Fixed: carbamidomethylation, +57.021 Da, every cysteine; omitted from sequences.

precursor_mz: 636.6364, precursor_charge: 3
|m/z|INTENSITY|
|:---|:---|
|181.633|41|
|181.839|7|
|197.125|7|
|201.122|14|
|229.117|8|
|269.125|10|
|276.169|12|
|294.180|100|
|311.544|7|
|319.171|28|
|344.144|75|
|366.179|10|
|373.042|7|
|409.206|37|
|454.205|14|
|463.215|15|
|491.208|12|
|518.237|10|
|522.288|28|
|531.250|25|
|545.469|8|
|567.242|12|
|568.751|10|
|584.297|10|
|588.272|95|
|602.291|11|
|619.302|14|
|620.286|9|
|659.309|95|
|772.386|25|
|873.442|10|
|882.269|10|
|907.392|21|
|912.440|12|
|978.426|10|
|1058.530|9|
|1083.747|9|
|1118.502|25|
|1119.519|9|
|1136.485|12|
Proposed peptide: EVHGGSPWGAGTLAGPDGSR - almost certain, 99%
PTMs: none
Precursor error: -2.5 ppm
Share of listed intensity explained: 49%
Backbone bonds with an ion: 12 of 19
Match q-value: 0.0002
From protein: Flavoprotein-like protein YCP4 (YCP4, P25349)
Taxon: Saccharomyces cerevisiae
Neutral mass: 1906.887 Da
Cleavage: one end was not made by the enzyme
Interpreted peaks:
- 319.171: y3
- 531.250: y5
- 588.272: y6
- 659.309: y7
- 772.386: y8
- 873.442: y9
- 1058.530: y12
- 229.117: b2
- 366.179: b3
- 567.242: b6
- 907.392: b9
- 454.205: b9 2+
- 978.426: b10
- 518.237: b11 2+
- 568.751: b12 2+
- 912.440: y10-H2O
- 1118.502: b12-H2O
- 201.122: a2

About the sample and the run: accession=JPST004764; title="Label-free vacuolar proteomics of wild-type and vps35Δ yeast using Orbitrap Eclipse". The sample is from Saccharomyces cerevisiae. Experimental condition: strain: BY4741; material: isolated vacuoles; genotype: wild type; time: stationary phase. enzyme=trypsin. Instrument: Orbitrap Eclipse, HCD.